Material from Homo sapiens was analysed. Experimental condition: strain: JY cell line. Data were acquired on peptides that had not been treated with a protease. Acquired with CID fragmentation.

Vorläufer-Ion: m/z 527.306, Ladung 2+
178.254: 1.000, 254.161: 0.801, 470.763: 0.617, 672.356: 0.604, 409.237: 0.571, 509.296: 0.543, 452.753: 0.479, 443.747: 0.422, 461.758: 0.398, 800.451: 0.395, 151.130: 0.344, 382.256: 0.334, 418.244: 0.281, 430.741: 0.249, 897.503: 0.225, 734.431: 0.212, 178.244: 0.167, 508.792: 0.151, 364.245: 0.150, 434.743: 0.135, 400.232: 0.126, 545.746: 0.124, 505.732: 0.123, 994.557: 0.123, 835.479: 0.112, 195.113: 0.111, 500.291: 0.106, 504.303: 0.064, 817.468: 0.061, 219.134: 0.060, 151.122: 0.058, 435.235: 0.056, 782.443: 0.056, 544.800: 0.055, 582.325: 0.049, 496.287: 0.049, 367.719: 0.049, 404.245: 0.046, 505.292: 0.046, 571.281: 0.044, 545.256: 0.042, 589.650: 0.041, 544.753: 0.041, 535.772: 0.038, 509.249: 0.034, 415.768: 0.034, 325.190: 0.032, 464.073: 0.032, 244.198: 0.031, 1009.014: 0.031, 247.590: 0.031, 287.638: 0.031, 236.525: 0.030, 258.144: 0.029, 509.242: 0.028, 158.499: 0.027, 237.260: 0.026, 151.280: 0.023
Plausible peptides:
- RPKPPSATSI [0.99]
Mods: none; Chemical formula: C46H80N14O14; Monoisotopic mass: 1052.5978 Da; Protein: Pre-mRNA-processing factor 19 (PRPF19, Q9UMS4); Protein positions: 62-71; Species: Homo sapiens; Precursor neutral mass: 1052.597 Da; Order not fixed by the main ion series: P4-A7
Matched peaks: b2 (254.161); y7 (672.356); b8-H2O²⁺ (409.237); b9-H2O²⁺ (452.753); b9²⁺ (461.758); y8 (800.451); b3 (382.256); b8²⁺ (418.244); y9 (897.503); b7 (734.431); b3-H2O (364.245); b8 (835.479); PP internal (195.113); b8-H2O (817.468); y2 (219.134); y8-H2O (782.443); b7²⁺ (367.719)